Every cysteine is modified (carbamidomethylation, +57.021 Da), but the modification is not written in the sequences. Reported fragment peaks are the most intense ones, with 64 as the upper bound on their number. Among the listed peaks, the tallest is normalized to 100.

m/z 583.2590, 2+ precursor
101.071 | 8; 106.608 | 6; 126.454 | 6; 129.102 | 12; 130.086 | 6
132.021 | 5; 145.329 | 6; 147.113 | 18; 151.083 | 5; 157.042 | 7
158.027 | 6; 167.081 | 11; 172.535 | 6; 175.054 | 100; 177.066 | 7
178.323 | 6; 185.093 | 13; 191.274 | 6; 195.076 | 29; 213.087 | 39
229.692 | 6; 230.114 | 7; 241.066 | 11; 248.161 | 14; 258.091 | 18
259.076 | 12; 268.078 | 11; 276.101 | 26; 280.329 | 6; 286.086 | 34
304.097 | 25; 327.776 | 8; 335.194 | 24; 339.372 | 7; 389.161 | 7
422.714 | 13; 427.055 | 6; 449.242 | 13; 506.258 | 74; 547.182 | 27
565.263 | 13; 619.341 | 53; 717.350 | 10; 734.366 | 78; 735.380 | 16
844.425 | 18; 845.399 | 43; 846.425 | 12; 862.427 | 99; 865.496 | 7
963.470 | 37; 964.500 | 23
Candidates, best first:
- (ac)-CTQDLGNSTK - 0.99
Mods: acetylation on the N-terminus
Protein match: Talin-1 (TLN1, Q9Y490)
Position in protein: 1087-1096
Protein's organism: Homo sapiens
Stretches of unproven order: G6-N7
Fragment ions: 101.07 [imm. Q] | 129.10 [y1-H2O] | 130.09 [y1-NH3] | 147.11 [y1] | 175.05 [a1] | 230.11 [int TQ] | 248.16 [y2] | 276.10 [a2] | 286.09 [b2-H2O] | 304.10 [b2] | 335.19 [y3] | 422.71 [y8-H2O 2+] | 506.26 [y5] | 547.18 [b4] | 619.34 [y6] | 734.37 [y7] | 844.43 [y8-H2O] | 845.40 [y8-NH3] | 862.43 [y8] | 963.47 [y9]

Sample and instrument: In terms of species, the sample is from Homo sapiens. Protease used: trypsin. These are HCD spectra.